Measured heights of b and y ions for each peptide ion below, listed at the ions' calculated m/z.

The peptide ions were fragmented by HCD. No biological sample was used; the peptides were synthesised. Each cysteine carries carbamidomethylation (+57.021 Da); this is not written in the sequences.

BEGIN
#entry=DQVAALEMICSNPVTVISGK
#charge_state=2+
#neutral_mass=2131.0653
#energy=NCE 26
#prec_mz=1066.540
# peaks
147.113;7 "y1"
204.134;14 "y2"
244.093;40 "b2"
291.166;64 "y3"
343.161;33 "b3"
404.250;69 "y4"
414.198;28 "b4"
485.235;47 "b5"
503.319;12 "y5"
581.300;10 "y11(2+)"
598.320;34 "b6"
604.366;22 "y6"
727.362;33 "b7"
800.488;42 "y8"
858.403;43 "b8"
914.531;24 "y9"
971.487;27 "b9"
1001.563;38 "y10"
1131.517;9 "b10"
1161.593;100 "y11"
1274.677;53 "y12"
1405.718;47 "y13"
1534.760;49 "y14"
1647.844;23 "y15"
1718.882;18 "y16"
1789.919;8 "y17"
END

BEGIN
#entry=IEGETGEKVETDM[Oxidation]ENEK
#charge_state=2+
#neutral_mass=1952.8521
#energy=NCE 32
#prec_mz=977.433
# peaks
147.113;34 "y1"
243.134;71 "b2"
276.155;29 "y2"
300.155;46 "b3"
390.198;58 "y3"
429.198;22 "b4"
519.241;20 "y4"
530.246;10 "b5"
587.267;10 "b6"
619.782;11 "y10(2+)"
666.276;46 "y5"
712.814;12 "y12(2+)"
716.310;21 "b7"
763.338;38 "y13(2+)"
781.303;23 "y6"
844.405;30 "b8"
856.370;100 "y15(2+)"
882.351;44 "y7"
904.381;10 "b16(2+)"
920.891;42 "y16(2+)"
943.473;57 "b9"
1011.394;82 "y8"
1072.516;37 "b10"
1110.462;48 "y9"
1173.563;10 "b11"
1238.557;37 "y10"
1288.590;38 "b12"
1367.599;11 "y11"
1424.621;39 "y12"
1525.669;25 "y13"
1711.733;13 "y15"
END

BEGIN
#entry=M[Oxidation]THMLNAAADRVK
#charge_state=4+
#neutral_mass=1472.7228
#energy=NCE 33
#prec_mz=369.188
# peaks
147.113;15 "y1"
201.645;6 "y3(2+)"
246.181;4 "y2"
259.099;2 "b4(2+)"
259.158;2 "y4(2+)"
294.677;21 "y5(2+)"
330.195;19 "y6(2+)"
365.714;8 "y7(2+)"
372.662;1 "b6(2+)"
386.149;17 "b3"
402.282;24 "y3"
422.735;1 "y8(2+)"
479.277;2 "y9(2+)"
517.190;5 "b4"
517.309;37 "y4"
588.346;100 "y5"
630.274;3 "b5"
659.383;41 "y6"
730.421;13 "y7"
744.317;2 "b6"
844.464;3 "y8"
END

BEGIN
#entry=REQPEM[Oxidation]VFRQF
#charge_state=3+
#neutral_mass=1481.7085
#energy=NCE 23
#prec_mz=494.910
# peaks
166.086;8 "y1"
207.608;2 "b3(2+)"
256.135;6 "b4(2+)"
286.151;5 "b2"
294.145;1 "y2"
299.161;4 "y4(2+)"
320.656;17 "b5(2+)"
348.695;5 "y5(2+)"
394.174;30 "b6(2+)"
414.210;100 "b3"
422.213;14 "y6(2+)"
443.708;4 "b7(2+)"
450.246;13 "y3"
486.734;1 "y7(2+)"
511.262;1 "b4"
517.242;2 "b8(2+)"
535.260;22 "y8(2+)"
595.293;8 "b9(2+)"
597.314;55 "y4"
640.305;34 "b5"
659.322;18 "b10(2+)"
696.383;46 "y5"
787.340;19 "b6"
843.418;36 "y6"
886.409;5 "b7"
972.461;2 "y7"
1069.514;1 "y8"
END

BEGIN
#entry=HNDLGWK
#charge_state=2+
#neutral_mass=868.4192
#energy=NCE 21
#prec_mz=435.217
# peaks
147.113;73 "y1"
252.109;30 "b2"
333.192;15 "y2"
367.136;73 "b3"
390.214;10 "y3"
503.298;88 "y4"
537.242;40 "b5"
618.325;36 "y5"
723.321;73 "b6"
732.367;100 "y6"
END

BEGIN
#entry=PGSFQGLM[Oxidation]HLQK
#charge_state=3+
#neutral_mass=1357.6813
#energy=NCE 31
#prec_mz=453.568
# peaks
147.113;87 "y1"
155.081;62 "b2"
242.114;43 "b3"
263.161;20 "y4(2+)"
275.171;44 "y2"
336.679;13 "y5(2+)"
388.255;48 "y3"
389.182;42 "b4"
393.221;6 "y6(2+)"
421.731;20 "y7(2+)"
485.761;14 "y8(2+)"
486.224;50 "b9(2+)"
517.241;15 "b5"
525.314;88 "y4"
542.766;14 "b10(2+)"
559.295;26 "y9(2+)"
574.262;53 "b6"
602.811;22 "y10(2+)"
606.795;11 "b11(2+)"
631.322;70 "y11(2+)"
672.350;77 "y5"
687.346;25 "b7"
785.434;17 "y6"
834.381;17 "b8"
842.455;100 "y7"
970.514;16 "y8"
971.440;16 "b9"
1117.582;3 "y9"
END

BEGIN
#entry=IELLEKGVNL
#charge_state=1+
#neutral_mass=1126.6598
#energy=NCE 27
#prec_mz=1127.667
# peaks
243.134;21 "b2"
356.218;57 "b3"
469.302;23 "b4"
530.330;61 "y5"
598.345;38 "b5"
659.372;31 "y6"
726.440;20 "b6"
772.456;11 "y7"
783.461;49 "b7"
882.529;100 "b8"
885.540;17 "y8"
996.572;35 "b9"
1014.583;12 "y9"
END

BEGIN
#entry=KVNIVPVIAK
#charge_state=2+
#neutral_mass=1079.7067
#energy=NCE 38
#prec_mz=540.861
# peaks
147.113;44 "y1"
218.150;47 "y2"
228.171;9 "b2"
277.687;6 "b5(2+)"
326.213;9 "b6(2+)"
331.234;35 "y3"
342.214;5 "b3"
430.302;4 "y4"
455.298;11 "b4"
527.355;100 "y5"
554.366;46 "b5"
626.424;20 "y6"
651.419;11 "b6"
739.508;8 "y7"
750.487;44 "b7"
853.551;28 "y8"
863.571;8 "b8"
952.619;10 "y9"
END

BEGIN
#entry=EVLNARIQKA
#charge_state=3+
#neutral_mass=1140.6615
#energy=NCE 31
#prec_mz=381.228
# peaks
218.150;53 "y2"
308.200;16 "y5(2+)"
343.719;37 "y6(2+)"
400.741;85 "y7(2+)"
457.283;44 "y8(2+)"
686.431;60 "y6"
800.474;100 "y7"
END

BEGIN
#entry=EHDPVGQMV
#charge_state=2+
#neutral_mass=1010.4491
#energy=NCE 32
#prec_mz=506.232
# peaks
118.086;33 "y1"
249.127;39 "y2"
267.109;18 "b2"
318.143;100 "b6(2+)"
382.136;48 "b3"
479.188;8 "b4"
578.257;30 "b5"
635.278;25 "b6"
763.337;83 "b7"
894.377;16 "b8"
END

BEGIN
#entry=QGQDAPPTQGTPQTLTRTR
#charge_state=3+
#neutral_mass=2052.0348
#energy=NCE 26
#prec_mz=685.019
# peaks
175.119;2 "y1"
186.087;2 "b2"
314.146;3 "b3"
429.173;2 "b4"
486.783;4 "y8(2+)"
500.210;5 "b5"
565.817;3 "y10(2+)"
728.897;17 "y13(2+)"
777.423;100 "y14(2+)"
812.942;19 "y15(2+)"
870.455;20 "y16(2+)"
934.485;6 "y17(2+)"
962.995;8 "y18(2+)"
END

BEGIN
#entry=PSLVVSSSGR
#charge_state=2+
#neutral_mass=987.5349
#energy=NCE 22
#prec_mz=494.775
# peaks
175.119;2 "y1"
185.092;34 "b2"
232.140;2 "y2"
298.176;43 "b3"
319.172;6 "y3"
397.245;61 "b4"
402.732;4 "y8(2+)"
406.204;16 "y4"
446.248;2 "y9(2+)"
493.237;74 "y5"
496.313;33 "b5"
583.345;6 "b6"
592.305;100 "y6"
670.377;1 "b7"
691.373;45 "y7"
804.457;30 "y8"
891.489;20 "y9"
END

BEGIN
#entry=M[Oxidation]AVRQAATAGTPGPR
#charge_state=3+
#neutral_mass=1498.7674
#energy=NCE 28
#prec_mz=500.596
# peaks
175.119;1 "y1"
213.627;28 "y4(2+)"
219.080;6 "b2"
264.150;4 "y5(2+)"
272.172;2 "y2"
301.658;14 "b5(2+)"
318.148;5 "b3"
329.193;6 "y3"
337.176;41 "b6(2+)"
372.695;26 "b7(2+)"
378.704;3 "y8(2+)"
423.219;29 "b8(2+)"
426.246;100 "y4"
449.741;19 "y10(2+)"
458.737;5 "b9(2+)"
474.249;4 "b4"
487.248;11 "b10(2+)"
527.294;15 "y5"
537.772;5 "b11(2+)"
584.315;92 "y6"
591.821;6 "y12(2+)"
602.308;9 "b5"
641.355;14 "y13(2+)"
655.352;43 "y7"
673.345;25 "b6"
676.873;8 "y14(2+)"
744.382;39 "b7"
756.400;46 "y8"
827.437;16 "y9"
845.430;13 "b8"
916.467;6 "b9"
973.488;9 "b10"
1074.536;3 "b11"
END

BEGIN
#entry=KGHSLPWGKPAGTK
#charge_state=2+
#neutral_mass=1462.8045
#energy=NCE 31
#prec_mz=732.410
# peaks
147.113;5 "y1"
186.124;5 "b2"
248.160;3 "y2"
305.182;13 "y3"
323.183;16 "b3"
376.219;5 "y4"
410.215;9 "b4"
473.272;64 "y5"
523.299;60 "b5"
580.322;4 "b11(2+)"
601.367;5 "y6"
608.833;2 "b12(2+)"
620.352;2 "b6"
639.851;24 "y12(2+)"
658.388;11 "y7"
659.357;12 "b13(2+)"
668.362;28 "y13(2+)"
806.431;7 "b7"
844.468;5 "y8"
863.452;4 "b8"
941.520;100 "y9"
991.547;20 "b9"
1054.604;14 "y10"
1141.636;20 "y11"
1159.637;4 "b11"
1216.659;2 "b12"
1278.695;2 "y12"
1335.717;5 "y13"
END